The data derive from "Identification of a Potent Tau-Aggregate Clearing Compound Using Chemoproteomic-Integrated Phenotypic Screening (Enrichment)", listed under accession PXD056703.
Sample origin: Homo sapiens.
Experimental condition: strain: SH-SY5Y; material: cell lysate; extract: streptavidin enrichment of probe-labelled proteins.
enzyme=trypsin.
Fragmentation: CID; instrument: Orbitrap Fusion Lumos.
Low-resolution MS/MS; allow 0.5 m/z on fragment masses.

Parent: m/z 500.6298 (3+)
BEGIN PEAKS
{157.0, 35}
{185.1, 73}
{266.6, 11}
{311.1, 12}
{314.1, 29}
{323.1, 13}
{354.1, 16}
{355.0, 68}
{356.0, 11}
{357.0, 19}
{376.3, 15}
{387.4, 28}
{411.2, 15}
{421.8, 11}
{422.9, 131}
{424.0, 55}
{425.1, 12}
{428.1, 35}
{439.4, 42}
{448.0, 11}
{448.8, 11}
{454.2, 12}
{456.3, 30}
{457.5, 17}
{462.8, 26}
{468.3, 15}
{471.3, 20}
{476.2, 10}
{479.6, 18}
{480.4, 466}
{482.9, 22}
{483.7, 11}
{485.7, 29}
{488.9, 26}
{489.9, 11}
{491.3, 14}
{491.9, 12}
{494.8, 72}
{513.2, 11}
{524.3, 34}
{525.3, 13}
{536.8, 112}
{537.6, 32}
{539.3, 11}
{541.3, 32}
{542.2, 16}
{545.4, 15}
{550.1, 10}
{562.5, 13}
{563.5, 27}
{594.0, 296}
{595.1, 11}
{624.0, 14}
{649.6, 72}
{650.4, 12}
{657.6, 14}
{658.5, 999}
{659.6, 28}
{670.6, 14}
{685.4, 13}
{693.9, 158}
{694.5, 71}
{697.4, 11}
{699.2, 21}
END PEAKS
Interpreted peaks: b2 = 185.1; b3 = 314.1; y4²⁺ = 387.4; y5²⁺ = 422.9; y6²⁺ = 480.4; y7²⁺ = 536.8; b5 = 541.3; y8²⁺ = 594.0; y9²⁺ = 658.5; y10²⁺ = 693.9
Best match: LAENIDAQLK(tmt)R 99%
Elemental formula: C62[13C]4H115N18[15N]O20 | Precursor error: +0.4 ppm | Matched intensity: 66% | Cleavages seen: 7 of 10 | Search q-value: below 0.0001 | Protein match: Nuclear pore glycoprotein p62 (NUP62, P37198) | Position in protein: 436-446 | Measured neutral mass: 1498.868 Da | Order not fixed by the main ion series: Q8-R11